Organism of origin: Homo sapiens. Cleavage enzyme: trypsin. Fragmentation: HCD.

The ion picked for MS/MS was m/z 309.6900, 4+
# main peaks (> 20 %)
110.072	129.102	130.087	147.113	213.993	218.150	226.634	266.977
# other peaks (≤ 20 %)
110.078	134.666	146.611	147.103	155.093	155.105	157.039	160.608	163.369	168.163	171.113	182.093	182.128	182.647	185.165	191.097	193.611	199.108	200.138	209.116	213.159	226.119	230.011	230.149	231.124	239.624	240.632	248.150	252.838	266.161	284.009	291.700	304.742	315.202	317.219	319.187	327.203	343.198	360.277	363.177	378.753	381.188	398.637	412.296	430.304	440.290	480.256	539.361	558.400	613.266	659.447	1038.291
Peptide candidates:
1. HKDVPTKLVAK 0.90
Modified residues: none | Monoisotopic mass: 1234.7398 Da | Mass error: -7.2 ppm | Bond coverage: 9 of 10 | Species: Homo sapiens
Fragment assignments:
  110.072 imm. H
  129.102 y1-H2O
  130.087 y1-NH3
  147.113 y1
  171.113 internal VA
  182.093 b3-H2O²⁺
  185.165 internal LV-CO
  191.097 b3²⁺
  199.108 internal PT
  200.138 y2-H2O
  213.159 internal LV
  218.150 y2
  230.149 internal TK
  240.632 b4²⁺
  248.150 b2-H2O
  252.838 y7³⁺
  266.161 b2
  317.219 y3
  327.203 internal PTK
  343.198 internal KDV
  363.177 b3-H2O
  378.753 y7²⁺
  381.188 b3
  430.304 y4
  440.290 internal PTKL
  480.256 b4
  558.400 y5
  659.447 y6